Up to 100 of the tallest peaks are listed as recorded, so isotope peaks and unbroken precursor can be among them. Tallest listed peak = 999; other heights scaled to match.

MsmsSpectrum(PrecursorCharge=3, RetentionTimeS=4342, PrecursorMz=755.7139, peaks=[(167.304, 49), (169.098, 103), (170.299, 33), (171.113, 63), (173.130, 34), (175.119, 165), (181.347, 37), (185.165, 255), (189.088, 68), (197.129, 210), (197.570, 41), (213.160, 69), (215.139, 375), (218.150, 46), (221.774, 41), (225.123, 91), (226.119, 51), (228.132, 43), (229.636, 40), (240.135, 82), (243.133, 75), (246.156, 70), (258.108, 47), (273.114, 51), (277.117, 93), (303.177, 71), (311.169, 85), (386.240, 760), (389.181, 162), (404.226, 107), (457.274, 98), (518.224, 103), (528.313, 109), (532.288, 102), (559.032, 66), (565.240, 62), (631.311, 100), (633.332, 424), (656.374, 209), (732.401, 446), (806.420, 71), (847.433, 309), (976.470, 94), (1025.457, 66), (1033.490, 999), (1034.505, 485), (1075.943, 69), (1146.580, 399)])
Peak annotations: {"171.113": "int(AV)", "175.119": "y1", "185.165": "int(VL-CO)", "213.160": "int(VL)", "215.139": "a2", "225.123": "b2-H2O", "243.133": "b2", "246.156": "y2", "303.177": "y3", "404.226": "y4", "532.288": "y5", "633.332": "y6", "732.401": "y7", "847.433": "y8", "976.470": "y9", "1033.490": "y10", "1146.580": "y11"}
Candidate peptides:
#1 EIESYDAVLVLGEDVTQTGAR | confident
Mods: none; Molecular formula: C97H157N25O37; Explained intensity: 54%; Bonds covered: 12 of 20

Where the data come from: Proteomics-type runs of Bacillus samples. Conditions of this sample: organism: Bacillus sp. The proteins were cleaved with trypsin.